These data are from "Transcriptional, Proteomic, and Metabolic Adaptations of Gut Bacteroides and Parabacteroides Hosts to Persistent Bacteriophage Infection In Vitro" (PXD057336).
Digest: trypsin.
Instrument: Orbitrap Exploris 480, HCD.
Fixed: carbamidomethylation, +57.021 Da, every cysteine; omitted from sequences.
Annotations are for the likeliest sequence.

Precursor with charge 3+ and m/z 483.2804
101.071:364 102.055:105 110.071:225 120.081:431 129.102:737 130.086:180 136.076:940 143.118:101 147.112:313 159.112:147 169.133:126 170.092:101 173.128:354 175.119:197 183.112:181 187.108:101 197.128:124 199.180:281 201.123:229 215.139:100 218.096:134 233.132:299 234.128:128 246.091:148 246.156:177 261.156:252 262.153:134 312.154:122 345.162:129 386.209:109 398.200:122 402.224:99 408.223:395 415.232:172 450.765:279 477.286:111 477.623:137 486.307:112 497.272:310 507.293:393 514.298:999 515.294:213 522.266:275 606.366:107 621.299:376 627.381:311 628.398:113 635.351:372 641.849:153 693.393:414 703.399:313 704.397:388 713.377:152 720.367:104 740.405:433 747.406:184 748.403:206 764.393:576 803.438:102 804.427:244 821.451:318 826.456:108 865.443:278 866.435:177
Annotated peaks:
147.112 → y1
261.156 → y2
408.223 → y3
507.293 → y4
606.366 → y5
693.393 → y6
821.451 → y7
415.232 → b4
514.298 → b5
627.381 → b6
129.102 → y1-H2O
130.086 → y1-NH3
803.438 → y7-H2O
804.427 → y7-NH3
402.224 → y7-H2O^2
398.200 → b4-NH3
497.272 → b5-NH3
101.071 → Imm-Q
120.081 → Imm-F
Interpretation: KTANVIQSVVFNK - high, 99%
Modifications: none | Share of listed intensity explained: 39% | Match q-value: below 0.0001 | Precursor neutral mass: 1446.819 Da
Another precursor seems to contribute: VTELFEAR (2+, m/z 482.76): y1 175.119, b2 201.123, y2 246.156, y4 522.266, y5 635.351, y6 764.393, y7 865.443